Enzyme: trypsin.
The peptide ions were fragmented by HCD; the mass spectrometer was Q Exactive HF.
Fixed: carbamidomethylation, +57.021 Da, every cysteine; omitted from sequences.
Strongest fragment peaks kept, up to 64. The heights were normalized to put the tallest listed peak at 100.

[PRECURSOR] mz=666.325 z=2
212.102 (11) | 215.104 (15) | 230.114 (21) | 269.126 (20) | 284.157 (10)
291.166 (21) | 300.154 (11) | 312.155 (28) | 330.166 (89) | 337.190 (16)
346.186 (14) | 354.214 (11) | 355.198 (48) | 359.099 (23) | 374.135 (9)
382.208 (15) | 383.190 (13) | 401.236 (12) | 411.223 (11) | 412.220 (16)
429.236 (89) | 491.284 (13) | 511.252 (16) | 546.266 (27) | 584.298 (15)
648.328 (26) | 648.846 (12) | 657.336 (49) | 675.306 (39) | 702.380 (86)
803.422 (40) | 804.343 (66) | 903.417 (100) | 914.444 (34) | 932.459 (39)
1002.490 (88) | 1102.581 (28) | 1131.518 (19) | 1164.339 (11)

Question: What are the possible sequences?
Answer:
* K[Lactyl]EVVEEAENGR, probability 90%

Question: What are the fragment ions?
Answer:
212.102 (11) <?> | 215.104 (15) <?> | 230.114 (21) <?> | 269.126 (20) <?> | 284.157 (10) <?>
291.166 (21) <?> | 300.154 (11) <?> | 312.155 (28) <b2-H2O> | 330.166 (89) <b2> | 337.190 (16) <?>
346.186 (14) <y3> | 354.214 (11) <?> | 355.198 (48) <?> | 359.099 (23) <?> | 374.135 (9) <?>
382.208 (15) <?> | 383.190 (13) <?> | 401.236 (12) <a3> | 411.223 (11) <b3-H2O> | 412.220 (16) <?>
429.236 (89) <b3> | 491.284 (13) <?> | 511.252 (16) <?> | 546.266 (27) <y5> | 584.298 (15) <?>
648.328 (26) <?> | 648.846 (12) <?> | 657.336 (49) <b5> | 675.306 (39) <y6> | 702.380 (86) <?>
803.422 (40) <?> | 804.343 (66) <y7> | 903.417 (100) <y8> | 914.444 (34) <?> | 932.459 (39) <?>
1002.490 (88) <y9> | 1102.581 (28) <?> | 1131.518 (19) <y10> | 1164.339 (11) <?>